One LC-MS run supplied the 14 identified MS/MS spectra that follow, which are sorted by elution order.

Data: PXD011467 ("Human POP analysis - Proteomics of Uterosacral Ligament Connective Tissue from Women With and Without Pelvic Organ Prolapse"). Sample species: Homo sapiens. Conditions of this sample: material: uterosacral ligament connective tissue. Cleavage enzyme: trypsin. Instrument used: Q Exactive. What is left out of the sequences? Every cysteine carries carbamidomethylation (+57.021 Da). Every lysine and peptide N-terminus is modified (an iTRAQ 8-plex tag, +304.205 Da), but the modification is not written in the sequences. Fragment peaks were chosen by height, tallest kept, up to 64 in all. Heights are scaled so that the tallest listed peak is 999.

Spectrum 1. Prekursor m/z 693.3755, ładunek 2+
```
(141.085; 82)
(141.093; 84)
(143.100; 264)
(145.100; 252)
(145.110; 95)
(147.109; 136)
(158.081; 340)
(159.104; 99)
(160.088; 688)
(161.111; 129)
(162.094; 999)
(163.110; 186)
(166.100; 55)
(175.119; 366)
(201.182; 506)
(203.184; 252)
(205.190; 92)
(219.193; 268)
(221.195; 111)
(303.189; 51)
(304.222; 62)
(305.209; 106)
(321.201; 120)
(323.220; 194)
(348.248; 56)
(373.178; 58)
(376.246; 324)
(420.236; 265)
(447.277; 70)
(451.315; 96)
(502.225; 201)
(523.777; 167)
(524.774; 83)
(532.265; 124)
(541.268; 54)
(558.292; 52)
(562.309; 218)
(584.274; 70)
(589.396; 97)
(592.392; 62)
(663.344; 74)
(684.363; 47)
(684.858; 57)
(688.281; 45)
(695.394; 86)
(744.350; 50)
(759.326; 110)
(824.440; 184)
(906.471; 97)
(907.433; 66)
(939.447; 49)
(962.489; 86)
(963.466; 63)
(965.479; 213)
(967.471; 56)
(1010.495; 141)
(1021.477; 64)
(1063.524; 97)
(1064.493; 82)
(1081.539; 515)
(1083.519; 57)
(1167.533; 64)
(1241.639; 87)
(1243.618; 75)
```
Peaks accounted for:
cleaved tag	305.209
a1	348.248
b1	376.246
b2	447.277
y1	451.315
b3	562.309
parent-H2O^2+	684.363
parent-NH3^2+	684.858
y3	695.394
y5	939.447
y6	1010.495
Assignment: AADEDEK
ID confidence: 0.90

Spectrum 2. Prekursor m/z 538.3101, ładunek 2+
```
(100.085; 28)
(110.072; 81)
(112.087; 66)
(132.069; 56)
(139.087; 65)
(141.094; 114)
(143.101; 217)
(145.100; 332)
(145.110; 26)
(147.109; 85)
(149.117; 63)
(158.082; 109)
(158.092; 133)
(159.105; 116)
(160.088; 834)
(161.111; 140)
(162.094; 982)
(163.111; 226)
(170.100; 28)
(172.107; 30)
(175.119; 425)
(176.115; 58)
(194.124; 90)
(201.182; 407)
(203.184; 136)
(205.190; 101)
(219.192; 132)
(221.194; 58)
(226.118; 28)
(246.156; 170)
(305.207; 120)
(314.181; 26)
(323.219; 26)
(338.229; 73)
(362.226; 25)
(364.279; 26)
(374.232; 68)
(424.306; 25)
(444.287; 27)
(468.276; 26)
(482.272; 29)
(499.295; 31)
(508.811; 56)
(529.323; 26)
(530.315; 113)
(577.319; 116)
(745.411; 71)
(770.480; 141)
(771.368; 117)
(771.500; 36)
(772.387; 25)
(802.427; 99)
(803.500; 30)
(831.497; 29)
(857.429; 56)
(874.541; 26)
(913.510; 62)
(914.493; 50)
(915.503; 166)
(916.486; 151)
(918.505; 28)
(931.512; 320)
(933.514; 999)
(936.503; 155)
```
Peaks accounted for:
R-NH3 immonium	112.087
y1-NH3	158.092
y1	175.119
y3-NH3	314.181
b1	362.226
y5-NH3	482.272
y5	499.295
b4	577.319
b6	745.411
b7	802.427
Assignment: GASGPAGVR
ID confidence: 0.90

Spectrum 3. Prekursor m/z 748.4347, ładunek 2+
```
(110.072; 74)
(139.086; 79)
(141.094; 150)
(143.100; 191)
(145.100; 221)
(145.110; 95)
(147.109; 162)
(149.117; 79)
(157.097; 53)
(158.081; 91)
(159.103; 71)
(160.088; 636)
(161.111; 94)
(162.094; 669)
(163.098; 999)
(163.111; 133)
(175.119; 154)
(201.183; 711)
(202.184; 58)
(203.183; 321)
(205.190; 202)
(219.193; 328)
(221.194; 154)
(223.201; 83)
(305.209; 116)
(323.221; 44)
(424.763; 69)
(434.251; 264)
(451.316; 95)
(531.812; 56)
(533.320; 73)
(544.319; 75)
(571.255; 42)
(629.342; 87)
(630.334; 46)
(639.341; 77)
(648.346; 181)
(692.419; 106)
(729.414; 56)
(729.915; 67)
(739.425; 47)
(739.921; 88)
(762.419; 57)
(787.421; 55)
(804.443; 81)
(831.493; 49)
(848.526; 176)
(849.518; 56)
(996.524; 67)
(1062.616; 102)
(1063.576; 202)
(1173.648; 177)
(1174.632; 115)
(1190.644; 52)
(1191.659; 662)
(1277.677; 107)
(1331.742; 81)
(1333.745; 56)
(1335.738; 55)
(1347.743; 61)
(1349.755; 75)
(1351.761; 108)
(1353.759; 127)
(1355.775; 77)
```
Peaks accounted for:
cleaved tag	305.209
y5^2+	424.763
b1	434.251
y1	451.316
y7^2+	531.812
b2	533.320
b3-H2O	630.334
b3	648.346
y4	692.419
parent-H2O^2+	739.425
parent-NH3^2+	739.921
b4-NH3	787.421
b4	804.443
y5-NH3	831.493
y5	848.526
y7	1062.616
Assignment: EVDRPGSK
ID confidence: 0.90

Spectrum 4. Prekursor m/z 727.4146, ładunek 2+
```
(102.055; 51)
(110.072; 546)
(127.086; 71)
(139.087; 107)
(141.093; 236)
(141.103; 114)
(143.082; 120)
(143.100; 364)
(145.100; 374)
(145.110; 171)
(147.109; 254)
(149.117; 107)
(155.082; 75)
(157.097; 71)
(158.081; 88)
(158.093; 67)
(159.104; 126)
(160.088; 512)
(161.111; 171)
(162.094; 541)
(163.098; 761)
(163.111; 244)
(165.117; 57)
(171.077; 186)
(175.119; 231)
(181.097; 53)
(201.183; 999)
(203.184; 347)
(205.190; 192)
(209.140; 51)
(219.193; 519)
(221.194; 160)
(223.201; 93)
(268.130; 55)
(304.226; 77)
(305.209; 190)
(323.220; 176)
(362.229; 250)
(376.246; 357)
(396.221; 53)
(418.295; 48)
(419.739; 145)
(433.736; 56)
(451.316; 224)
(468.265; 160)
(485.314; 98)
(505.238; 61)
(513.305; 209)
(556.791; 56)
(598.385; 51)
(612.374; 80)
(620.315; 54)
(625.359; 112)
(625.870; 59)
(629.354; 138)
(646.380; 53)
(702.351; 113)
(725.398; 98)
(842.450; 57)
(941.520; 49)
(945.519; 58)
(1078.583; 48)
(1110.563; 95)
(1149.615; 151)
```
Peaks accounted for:
E immonium	102.055
H immonium	110.072
cleaved tag	305.209
b1	376.246
y1	451.316
a2	485.314
b2	513.305
y2	598.385
b3	612.374
y4	842.450
y5	941.520
y6	1078.583
Assignment: AHVDEFK
ID confidence: 0.90

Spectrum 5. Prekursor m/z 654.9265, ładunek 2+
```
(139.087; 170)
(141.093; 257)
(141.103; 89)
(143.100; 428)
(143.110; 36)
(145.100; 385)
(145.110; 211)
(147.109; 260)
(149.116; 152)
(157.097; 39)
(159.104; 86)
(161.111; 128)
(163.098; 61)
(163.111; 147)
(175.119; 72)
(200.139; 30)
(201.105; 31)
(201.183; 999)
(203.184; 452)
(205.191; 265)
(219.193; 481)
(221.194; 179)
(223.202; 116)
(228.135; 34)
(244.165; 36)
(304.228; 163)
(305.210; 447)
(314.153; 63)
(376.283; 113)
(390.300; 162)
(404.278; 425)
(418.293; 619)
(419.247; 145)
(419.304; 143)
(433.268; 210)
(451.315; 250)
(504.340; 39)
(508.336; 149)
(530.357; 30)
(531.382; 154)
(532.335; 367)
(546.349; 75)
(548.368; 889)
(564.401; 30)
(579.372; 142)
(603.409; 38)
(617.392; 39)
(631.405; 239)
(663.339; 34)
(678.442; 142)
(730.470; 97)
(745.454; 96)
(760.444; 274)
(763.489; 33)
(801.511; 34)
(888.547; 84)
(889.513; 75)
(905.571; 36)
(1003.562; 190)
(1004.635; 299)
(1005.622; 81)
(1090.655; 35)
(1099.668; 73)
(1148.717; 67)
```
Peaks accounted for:
cleaved tag	305.210
a1	376.283
b1	404.278
y1	451.315
a2	504.340
y2	508.336
b2	532.335
y3	579.372
a3	603.409
b3	631.405
y4	678.442
b4	730.470
b5	801.511
y6-NH3	888.547
y6	905.571
Assignment: VQVVAGK
ID confidence: 0.98

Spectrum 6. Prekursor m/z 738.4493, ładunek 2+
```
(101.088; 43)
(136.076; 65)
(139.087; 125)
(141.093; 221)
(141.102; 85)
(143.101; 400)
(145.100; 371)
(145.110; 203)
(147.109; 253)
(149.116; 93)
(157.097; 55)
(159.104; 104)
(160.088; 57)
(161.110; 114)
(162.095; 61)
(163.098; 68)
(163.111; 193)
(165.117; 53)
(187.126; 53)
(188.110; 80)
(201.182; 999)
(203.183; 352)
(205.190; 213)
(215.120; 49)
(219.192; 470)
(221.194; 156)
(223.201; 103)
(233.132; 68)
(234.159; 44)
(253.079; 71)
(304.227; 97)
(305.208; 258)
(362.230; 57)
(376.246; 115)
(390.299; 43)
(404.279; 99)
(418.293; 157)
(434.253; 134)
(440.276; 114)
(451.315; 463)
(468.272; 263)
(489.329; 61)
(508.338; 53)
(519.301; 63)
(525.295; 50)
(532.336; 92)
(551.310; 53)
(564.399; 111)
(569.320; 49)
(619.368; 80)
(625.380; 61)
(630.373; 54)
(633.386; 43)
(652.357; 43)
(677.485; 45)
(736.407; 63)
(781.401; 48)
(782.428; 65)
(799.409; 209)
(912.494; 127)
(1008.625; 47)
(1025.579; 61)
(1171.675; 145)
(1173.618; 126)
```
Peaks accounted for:
Y immonium	136.076
cleaved tag	305.208
a1	440.276
y1	451.315
b1	468.272
b2-H2O	551.310
y2	564.399
b2	569.320
b3-H2O	652.357
y3	677.485
b4-H2O	781.401
b4	799.409
b5	912.494
y6	1008.625
b6	1025.579
Assignment: YTTEIIK
ID confidence: 0.98

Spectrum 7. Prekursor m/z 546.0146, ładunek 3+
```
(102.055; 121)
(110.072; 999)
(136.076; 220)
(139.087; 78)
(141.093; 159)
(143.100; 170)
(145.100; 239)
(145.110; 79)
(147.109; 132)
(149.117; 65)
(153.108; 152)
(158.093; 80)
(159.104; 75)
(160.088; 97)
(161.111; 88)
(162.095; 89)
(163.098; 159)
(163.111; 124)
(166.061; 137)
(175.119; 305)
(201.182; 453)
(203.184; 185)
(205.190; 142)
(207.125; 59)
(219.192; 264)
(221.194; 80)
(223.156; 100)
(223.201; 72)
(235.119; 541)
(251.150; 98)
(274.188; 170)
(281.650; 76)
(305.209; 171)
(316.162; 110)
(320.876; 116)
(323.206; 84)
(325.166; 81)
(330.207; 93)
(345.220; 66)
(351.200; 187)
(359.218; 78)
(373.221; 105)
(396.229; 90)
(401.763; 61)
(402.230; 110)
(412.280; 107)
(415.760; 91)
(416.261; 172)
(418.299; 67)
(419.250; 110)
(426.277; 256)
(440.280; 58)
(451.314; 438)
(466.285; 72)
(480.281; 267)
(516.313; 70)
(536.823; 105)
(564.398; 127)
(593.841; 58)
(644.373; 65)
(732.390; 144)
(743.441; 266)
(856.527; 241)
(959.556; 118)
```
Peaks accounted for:
E immonium	102.055
y2-NH3^2+	274.188
cleaved tag	305.209
b4^2+	359.218
b5^2+	415.760
y1	451.314
b6^2+	480.281
b7^2+	536.823
y2	564.398
b6	959.556
Assignment: RQGALELIK
ID confidence: 0.90

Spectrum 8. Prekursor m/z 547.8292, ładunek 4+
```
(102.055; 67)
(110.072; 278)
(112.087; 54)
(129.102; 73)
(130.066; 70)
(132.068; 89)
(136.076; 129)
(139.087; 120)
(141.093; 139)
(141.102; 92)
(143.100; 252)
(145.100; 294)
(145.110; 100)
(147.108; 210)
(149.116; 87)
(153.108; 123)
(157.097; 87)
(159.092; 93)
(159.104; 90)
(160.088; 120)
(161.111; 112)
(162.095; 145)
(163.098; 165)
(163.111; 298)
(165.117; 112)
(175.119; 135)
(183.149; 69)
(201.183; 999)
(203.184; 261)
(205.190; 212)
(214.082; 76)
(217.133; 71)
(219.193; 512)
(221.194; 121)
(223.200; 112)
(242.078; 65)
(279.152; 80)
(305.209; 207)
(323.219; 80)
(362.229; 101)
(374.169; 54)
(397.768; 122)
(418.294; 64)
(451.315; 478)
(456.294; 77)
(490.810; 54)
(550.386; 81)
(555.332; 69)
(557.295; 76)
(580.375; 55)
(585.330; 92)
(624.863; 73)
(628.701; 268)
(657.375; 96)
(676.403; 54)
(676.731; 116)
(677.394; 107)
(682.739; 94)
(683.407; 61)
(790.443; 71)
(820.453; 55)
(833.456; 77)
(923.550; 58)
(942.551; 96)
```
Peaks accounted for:
E immonium	102.055
R-NH3 immonium	112.087
W immonium	159.092
b1	362.229
b2^2+	397.768
y1	451.315
b3^2+	490.810
y2	550.386
b4^2+	555.332
b5-NH3^2+	624.863
y5	923.550
Assignment: GKWERPFEVK
ID confidence: 0.90

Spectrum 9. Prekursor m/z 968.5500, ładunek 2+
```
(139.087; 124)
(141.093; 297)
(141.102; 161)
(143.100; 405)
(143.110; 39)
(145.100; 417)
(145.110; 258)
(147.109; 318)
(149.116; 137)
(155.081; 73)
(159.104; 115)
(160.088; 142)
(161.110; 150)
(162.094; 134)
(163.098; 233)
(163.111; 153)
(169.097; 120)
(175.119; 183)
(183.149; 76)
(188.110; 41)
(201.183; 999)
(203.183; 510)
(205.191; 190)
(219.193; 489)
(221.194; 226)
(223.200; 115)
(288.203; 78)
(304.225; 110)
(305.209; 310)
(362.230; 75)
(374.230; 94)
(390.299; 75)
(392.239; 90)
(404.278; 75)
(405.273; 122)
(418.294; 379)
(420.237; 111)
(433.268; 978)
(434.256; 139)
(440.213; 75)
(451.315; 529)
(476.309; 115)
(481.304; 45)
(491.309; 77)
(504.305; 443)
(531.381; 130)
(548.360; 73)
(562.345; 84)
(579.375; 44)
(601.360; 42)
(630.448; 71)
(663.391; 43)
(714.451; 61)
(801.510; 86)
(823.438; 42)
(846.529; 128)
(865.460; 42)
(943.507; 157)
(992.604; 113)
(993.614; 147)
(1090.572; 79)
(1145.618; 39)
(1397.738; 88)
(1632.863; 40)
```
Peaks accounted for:
cleaved tag	305.209
a1	405.273
b1	433.268
internal PIGGD	440.213
y1	451.315
a2	476.309
b2	504.305
y2-NH3	562.345
y2	579.375
b3	601.360
b4	714.451
y5	846.529
b7	943.507
y6	993.614
b8	1090.572
Assignment: QAPIGGDFPAVQK
ID confidence: 0.90

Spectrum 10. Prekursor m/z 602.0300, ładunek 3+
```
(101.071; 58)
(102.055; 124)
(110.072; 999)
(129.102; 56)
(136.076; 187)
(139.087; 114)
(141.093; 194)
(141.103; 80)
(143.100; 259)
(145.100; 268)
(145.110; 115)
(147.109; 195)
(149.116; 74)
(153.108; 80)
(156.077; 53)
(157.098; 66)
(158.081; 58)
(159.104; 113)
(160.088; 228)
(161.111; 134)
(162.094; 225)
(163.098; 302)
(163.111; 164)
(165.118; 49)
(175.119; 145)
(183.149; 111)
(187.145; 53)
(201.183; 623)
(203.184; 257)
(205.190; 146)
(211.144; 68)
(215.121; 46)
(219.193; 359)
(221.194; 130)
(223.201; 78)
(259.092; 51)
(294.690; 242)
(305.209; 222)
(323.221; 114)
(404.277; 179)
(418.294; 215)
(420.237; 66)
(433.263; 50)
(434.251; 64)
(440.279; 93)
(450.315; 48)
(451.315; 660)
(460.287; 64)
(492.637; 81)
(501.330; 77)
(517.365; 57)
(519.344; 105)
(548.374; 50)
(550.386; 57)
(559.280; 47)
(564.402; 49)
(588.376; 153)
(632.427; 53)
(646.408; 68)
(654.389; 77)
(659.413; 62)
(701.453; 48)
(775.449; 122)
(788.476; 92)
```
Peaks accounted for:
E immonium	102.055
H immonium	110.072
y2^2+	294.690
b1	418.294
y1	451.315
b2-H2O	501.330
b2	519.344
y2	588.376
b3	632.427
y3	659.413
b4-H2O	701.453
b5-H2O	788.476
Assignment: LTISSPLEAHK
ID confidence: 0.99

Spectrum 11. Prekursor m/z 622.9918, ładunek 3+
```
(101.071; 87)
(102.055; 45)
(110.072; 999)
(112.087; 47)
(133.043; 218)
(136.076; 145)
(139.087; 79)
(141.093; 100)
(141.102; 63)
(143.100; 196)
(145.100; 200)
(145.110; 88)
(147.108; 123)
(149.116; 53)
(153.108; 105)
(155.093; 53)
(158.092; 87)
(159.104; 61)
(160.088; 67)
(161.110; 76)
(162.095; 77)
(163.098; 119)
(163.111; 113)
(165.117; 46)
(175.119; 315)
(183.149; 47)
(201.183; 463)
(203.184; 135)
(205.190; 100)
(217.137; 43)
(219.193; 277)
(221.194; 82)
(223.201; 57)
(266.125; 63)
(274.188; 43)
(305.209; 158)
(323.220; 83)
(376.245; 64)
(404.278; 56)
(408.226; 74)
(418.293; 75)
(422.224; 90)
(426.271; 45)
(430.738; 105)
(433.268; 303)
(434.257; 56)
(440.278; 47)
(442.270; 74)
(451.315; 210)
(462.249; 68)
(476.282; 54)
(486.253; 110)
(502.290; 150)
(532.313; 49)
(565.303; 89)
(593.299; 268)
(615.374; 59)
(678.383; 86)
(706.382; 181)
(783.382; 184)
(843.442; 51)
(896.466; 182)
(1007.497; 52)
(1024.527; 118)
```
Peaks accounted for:
Q immonium	101.071
H immonium	110.072
R-NH3 immonium	112.087
C(cam) immonium	133.043
y1-NH3	158.092
y1	175.119
cleaved tag	305.209
b4^2+	422.224
b1	433.268
y4	476.282
b5^2+	486.253
a2	565.303
b2	593.299
a3	678.383
b3	706.382
y6	783.382
b4	843.442
y7	896.466
y8-NH3	1007.497
y8	1024.527
Assignment: QCIHQLCFTSLR
ID confidence: 0.99

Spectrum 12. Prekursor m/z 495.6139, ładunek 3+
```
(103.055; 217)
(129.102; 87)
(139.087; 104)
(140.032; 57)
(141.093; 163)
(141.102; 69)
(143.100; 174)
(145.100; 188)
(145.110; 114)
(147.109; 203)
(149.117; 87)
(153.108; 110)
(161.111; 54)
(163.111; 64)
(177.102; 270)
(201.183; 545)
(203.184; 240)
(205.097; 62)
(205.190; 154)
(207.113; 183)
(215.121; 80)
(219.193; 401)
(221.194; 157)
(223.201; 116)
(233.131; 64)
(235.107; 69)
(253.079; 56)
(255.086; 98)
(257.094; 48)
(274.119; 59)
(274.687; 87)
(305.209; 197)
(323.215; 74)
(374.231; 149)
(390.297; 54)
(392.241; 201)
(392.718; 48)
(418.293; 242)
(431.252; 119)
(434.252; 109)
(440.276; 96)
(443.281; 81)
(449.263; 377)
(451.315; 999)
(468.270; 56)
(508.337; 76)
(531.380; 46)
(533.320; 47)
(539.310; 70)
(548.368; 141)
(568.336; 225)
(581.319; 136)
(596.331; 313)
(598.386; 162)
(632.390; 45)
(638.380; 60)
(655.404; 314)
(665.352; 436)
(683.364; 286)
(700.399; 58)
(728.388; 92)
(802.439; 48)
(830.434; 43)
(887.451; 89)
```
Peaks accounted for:
cleaved tag	305.209
b1	392.241
b2-H2O	431.252
b2	449.263
y1	451.315
a3	568.336
b3	596.331
y2	598.386
y3-NH3	638.380
y3	655.404
b4-H2O	665.352
b4	683.364
a5	802.439
b5	830.434
b6	887.451
Assignment: SGFSFGFK
ID confidence: 0.99

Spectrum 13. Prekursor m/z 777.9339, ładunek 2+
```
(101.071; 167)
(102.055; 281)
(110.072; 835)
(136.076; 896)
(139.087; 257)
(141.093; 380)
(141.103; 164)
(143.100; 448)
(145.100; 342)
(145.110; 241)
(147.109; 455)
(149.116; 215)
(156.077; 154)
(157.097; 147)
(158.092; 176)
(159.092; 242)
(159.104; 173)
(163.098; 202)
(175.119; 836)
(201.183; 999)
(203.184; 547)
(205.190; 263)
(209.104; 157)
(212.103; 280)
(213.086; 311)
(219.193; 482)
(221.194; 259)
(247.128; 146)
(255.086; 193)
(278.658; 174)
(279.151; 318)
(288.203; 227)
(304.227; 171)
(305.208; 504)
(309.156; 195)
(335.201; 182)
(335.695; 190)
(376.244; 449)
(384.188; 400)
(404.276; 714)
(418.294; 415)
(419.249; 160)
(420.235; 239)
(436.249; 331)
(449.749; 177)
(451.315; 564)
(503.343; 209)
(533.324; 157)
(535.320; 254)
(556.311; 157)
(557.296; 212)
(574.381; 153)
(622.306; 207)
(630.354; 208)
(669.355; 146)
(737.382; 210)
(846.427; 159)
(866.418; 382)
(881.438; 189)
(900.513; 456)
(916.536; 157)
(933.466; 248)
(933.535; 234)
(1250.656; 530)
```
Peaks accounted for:
y1-NH3	158.092
y1	175.119
cleaved tag	305.208
b1	376.244
b3	622.306
y8	933.535
Assignment: AMDFNGILTIR
ID confidence: 0.90

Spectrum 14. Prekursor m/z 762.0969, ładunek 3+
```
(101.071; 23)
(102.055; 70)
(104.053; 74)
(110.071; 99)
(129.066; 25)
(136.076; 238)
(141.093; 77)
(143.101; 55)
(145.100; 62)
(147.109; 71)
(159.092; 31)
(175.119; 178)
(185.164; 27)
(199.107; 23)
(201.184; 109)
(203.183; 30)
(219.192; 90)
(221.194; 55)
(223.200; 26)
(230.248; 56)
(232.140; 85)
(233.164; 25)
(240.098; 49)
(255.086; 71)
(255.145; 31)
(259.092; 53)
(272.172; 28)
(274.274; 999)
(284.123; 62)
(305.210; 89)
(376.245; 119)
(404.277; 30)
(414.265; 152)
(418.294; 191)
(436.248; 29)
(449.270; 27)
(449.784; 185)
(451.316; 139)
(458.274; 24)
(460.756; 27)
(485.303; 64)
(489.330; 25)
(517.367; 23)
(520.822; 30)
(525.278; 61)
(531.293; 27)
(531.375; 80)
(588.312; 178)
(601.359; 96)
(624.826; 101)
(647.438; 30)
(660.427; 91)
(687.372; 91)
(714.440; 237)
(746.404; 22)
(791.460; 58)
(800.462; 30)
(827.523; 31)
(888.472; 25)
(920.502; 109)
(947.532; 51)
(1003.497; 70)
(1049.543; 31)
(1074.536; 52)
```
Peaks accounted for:
E immonium	102.055
y1	175.119
cleaved tag	305.210
b1	376.245
b4	601.359
b5	714.440
y6	746.404
b6	827.523
y8	888.472
y9	1003.497
y10	1074.536
Assignment: APGALLAAAGLADAATEIVER
ID confidence: 0.90